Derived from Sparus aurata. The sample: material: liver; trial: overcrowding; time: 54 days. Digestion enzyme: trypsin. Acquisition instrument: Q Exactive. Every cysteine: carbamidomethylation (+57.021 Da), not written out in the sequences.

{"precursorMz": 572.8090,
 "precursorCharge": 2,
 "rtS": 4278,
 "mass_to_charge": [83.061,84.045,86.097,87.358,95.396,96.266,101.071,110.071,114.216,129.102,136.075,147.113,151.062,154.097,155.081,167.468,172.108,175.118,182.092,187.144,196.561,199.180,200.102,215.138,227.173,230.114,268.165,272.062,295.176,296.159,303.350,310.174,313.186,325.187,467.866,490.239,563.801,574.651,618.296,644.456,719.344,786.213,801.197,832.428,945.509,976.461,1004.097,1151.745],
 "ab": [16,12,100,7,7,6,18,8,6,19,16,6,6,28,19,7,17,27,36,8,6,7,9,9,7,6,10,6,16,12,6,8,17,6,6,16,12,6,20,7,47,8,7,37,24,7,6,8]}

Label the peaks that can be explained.
y1 +R 175.118, y3 +WE 490.239, y4 +Q 618.296, y5 +T 719.344, y6 +L 832.428, y7 +I 945.509, b2 +QA 200.102, b3 +I 313.186, b2-H2O 182.092, b3-H2O 295.176, b3-NH3 296.159, a1 101.071, a2 172.108, precursor-H2O²⁺ 563.801, int LT-CO 187.144, int IL-CO 199.180, int LT 215.138, int IL 227.173, int TQ 230.114, imm E-H2O 84.045, imm L/I 86.097

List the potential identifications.
QAILTQWER - near certain, 99%

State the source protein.
Flavin-containing monooxygenase (LOC115592073, A0A671V0K1), residues 519 to 527 (other genes whose proteins hold it: 1).